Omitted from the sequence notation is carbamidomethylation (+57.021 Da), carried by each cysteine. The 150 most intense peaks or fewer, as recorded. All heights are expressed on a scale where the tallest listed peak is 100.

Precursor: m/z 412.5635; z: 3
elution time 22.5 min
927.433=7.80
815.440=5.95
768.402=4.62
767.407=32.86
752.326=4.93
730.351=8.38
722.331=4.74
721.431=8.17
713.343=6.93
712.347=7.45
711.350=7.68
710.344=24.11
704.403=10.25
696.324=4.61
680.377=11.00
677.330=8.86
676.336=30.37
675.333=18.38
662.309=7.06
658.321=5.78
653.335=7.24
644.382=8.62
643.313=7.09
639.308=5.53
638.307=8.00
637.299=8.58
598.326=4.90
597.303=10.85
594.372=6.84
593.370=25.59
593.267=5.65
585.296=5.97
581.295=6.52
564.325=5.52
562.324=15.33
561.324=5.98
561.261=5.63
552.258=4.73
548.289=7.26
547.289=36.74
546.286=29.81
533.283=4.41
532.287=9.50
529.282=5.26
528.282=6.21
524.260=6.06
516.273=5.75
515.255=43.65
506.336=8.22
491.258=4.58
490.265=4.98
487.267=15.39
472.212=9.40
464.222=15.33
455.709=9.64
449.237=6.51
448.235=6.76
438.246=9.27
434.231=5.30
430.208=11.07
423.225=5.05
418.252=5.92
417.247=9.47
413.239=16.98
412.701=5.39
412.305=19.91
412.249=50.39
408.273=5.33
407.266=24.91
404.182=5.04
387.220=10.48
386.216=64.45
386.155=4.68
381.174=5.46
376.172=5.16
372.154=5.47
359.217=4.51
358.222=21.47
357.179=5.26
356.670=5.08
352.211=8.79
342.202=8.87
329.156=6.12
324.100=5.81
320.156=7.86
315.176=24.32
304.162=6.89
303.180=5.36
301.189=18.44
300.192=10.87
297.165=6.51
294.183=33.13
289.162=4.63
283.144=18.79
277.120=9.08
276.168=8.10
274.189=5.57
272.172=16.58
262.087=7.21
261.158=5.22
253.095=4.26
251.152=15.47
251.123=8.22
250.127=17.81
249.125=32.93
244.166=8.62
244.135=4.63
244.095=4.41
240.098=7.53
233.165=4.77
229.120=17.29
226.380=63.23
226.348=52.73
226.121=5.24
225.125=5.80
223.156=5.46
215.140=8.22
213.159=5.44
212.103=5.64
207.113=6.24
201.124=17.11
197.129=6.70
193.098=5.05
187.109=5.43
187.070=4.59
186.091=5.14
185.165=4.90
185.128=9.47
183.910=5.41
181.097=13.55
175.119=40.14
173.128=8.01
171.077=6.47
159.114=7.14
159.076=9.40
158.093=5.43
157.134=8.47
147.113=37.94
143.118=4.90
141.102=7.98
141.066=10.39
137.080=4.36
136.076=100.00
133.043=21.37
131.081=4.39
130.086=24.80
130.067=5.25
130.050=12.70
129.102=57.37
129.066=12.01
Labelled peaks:
129.10,y1-H2O
130.09,y1-NH3
147.11,y1
158.09,b3 2+
249.13,b5-H2O 2+
294.18,y2
297.17,b3-H2O
300.19,internal SVL
315.18,b3
352.21,y6-H2O 2+
356.67,b7-H2O 2+
358.22,a4
386.22,b4
387.22,b4 iso1
407.27,y3
408.27,y3 iso1
487.27,a5
506.34,y4
515.26,b5
593.37,y5
594.37,y5 iso1
643.31,b6
704.40,y6-NH3
721.43,y6
730.35,b7
Ranked matches:
1. RASAEQSVLFK (prob. 0.99)
PTMs: none | Chemical formula: C54H90N16O17 | Precursor mass error: +1.4 ppm | Share of listed intensity explained: 27% | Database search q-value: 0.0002 | Organism: Homo sapiens | Neutral mass: 1234.669 Da | Residues whose order the peaks leave open: R1-S3
Likely interfering peptide: FYCSELHGPK, charge 3, m/z 413.19; its peaks: y2 244.17, y3 301.19, y4 438.25, y6 680.38, y7 767.41, y8 927.43

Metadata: Sample origin: Homo sapiens. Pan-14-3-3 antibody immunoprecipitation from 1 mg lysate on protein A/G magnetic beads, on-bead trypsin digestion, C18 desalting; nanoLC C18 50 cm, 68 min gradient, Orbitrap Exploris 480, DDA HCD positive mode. Experimental condition: strain: MCF7; material: cells; extract: pan-14-3-3 immunoprecipitation. For digestion, trypsin was used. The instrument was Orbitrap Exploris 480, and the fragmentation method was HCD.